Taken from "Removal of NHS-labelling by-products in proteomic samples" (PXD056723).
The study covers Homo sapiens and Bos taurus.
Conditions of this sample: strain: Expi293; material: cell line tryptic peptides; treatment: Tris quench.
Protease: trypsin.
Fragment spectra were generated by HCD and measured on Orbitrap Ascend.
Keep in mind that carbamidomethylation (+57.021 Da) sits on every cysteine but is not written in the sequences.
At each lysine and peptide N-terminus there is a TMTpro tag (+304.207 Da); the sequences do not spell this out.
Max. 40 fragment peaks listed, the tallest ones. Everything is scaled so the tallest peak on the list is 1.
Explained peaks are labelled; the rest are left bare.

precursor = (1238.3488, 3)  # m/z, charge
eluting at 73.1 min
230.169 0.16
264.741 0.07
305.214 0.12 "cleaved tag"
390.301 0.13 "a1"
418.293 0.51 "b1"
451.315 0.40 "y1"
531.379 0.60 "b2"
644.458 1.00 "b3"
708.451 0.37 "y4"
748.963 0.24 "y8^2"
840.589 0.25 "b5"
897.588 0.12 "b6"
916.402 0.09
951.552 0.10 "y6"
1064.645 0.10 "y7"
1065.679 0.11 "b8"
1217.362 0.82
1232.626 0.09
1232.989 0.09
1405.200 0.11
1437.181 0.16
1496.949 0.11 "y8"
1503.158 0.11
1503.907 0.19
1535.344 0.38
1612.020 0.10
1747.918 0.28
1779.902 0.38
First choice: LILPVGPAGGNQM(ox)LEQYDKLQDGSIK
Posterior probability: 90%
Modified residues: oxidation on M13 | Precursor error: -12.0 ppm | Share of listed intensity explained: 58% | Backbone bonds with an ion: 11 of 25 | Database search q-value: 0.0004 | Residues the ladder does not order: P4-V5, P7-A8, G9-D18, Q21-D22, G23-I25